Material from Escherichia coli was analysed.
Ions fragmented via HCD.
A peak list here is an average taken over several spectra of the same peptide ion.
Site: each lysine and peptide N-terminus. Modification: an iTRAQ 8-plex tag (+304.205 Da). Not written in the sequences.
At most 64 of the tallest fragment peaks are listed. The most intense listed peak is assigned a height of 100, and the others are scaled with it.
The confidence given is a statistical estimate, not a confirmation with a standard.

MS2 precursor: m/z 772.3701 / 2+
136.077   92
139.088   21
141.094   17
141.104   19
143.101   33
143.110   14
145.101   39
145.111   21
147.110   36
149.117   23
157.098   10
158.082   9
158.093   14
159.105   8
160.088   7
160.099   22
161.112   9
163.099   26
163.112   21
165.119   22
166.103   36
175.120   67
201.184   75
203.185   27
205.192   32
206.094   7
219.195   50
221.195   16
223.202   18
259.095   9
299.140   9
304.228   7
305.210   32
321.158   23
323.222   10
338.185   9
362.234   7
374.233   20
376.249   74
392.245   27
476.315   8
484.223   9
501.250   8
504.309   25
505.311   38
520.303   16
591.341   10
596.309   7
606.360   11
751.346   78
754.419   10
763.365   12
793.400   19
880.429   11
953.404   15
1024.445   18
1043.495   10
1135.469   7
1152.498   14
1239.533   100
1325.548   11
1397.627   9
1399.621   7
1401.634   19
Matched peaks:
175.120  y1 +R
338.185  y2 +Y
501.250  y3 +Y
751.346  y5 +SY
953.404  y7 +SD
1024.445  y8 +A
1152.498  y9 +Q
392.245  b1 +S
520.303  b2 +Q
591.341  b3 +A
793.400  b5 +SD
880.429  b6 +S
1043.495  b7 +Y
158.093  y1-NH3
321.158  y2-NH3
484.223  y3-NH3
1135.469  y9-NH3
763.365  parent-H2O++
136.077  imm(Y)
305.210  whole tag
Candidates:
1. SQASDSYYYR - 0.99
Share of listed intensity explained: 33%
Bond coverage: 8 of 9
Protein's organism: Escherichia coli